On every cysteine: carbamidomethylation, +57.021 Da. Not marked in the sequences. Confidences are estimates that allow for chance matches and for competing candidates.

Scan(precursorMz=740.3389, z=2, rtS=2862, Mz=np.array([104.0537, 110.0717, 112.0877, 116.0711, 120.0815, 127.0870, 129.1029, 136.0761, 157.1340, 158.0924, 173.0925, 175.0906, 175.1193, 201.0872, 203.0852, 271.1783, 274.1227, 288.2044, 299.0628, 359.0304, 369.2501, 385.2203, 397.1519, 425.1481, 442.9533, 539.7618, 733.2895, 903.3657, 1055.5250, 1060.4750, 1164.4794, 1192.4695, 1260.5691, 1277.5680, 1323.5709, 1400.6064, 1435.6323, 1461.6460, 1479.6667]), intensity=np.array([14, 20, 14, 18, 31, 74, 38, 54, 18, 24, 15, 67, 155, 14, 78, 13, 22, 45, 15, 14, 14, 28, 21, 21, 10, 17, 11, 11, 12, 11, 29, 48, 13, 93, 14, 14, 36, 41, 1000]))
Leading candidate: AMAEAGYNTFNLR and a sodium ion in place of a proton (+21.982 Da), position not fixed by the fragments
Confidence: low, 40%
Other possibilities: none in contention
Observed mass: 1478.663 Da
Annotation:
104.0537	Imm-M
112.0877	Imm-R-NH3
120.0815	Imm-F
136.0761	Imm-Y
158.0924	y1-NH3
175.0906	a2
175.1193	y1
203.0852	b2
271.1783	y2-NH3
274.1227	b3
288.2044	y2
385.2203	y3-NH3
397.1519	a4
425.1481	b4
1055.5250	y9
1164.4794	a11
1192.4695	b11
1260.5691	y11-NH3
1479.6667	parent

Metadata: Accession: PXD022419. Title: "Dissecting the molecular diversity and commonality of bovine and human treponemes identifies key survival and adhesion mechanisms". Conditions of this sample: material: cell pellet. Protease for the digest: trypsin. Measured on Q Exactive.